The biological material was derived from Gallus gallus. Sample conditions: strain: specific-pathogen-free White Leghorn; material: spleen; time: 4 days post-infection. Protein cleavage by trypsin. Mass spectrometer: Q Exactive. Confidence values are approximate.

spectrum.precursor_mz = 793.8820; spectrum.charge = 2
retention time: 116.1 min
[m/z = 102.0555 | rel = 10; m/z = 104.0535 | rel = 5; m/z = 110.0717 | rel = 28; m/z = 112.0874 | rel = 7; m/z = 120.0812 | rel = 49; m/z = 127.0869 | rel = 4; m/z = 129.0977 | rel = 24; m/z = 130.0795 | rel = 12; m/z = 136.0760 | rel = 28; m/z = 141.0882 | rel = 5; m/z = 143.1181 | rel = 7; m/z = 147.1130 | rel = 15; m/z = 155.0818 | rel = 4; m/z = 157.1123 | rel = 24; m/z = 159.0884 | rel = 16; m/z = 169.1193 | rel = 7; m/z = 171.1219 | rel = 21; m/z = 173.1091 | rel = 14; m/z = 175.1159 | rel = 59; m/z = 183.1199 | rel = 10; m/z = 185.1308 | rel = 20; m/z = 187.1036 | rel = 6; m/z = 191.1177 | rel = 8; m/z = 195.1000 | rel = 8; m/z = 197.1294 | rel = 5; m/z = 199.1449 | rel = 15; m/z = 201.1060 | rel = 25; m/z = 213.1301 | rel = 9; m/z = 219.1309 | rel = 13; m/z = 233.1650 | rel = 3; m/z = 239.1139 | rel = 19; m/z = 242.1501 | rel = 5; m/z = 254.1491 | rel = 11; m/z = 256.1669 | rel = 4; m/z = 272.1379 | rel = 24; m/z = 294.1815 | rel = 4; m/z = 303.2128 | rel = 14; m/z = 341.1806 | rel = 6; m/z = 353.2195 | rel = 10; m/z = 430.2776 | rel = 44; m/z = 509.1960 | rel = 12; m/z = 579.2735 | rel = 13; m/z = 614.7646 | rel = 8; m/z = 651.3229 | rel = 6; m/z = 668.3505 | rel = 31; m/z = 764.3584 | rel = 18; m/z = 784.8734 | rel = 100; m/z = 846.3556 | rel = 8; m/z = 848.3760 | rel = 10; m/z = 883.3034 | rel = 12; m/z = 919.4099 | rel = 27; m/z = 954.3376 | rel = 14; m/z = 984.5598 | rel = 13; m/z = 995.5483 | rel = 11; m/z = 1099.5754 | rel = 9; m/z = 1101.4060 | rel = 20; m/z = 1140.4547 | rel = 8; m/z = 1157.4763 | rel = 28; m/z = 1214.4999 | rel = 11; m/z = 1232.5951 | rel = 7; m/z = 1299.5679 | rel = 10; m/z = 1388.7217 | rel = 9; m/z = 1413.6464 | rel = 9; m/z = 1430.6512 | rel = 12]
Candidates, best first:
  RPWLDAGPC(mmts)DAALR	99%
Chemical formula: C68H107N21O19S2
Calculated mass: 1585.7494 Da
Error: +0.1 ppm
Matched intensity: 36%
Cleavages seen: 7 of 13
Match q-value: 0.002
Specificity: one end was not made by the enzyme
Fragment ions: 784.8734 parent-H2O^2, 175.1159 y1, 430.2776 y4, 668.3505 b5, 1157.4763 b10, 919.4099 y9, 1430.6512 y13, 848.3760 y8, 1299.5679 b12, 1413.6464 y13-NH3, 1140.4547 b10-NH3, 614.7646 b11^2, 112.0874 immonium R-NH3, 651.3229 b5-NH3, 256.1669 int. AAL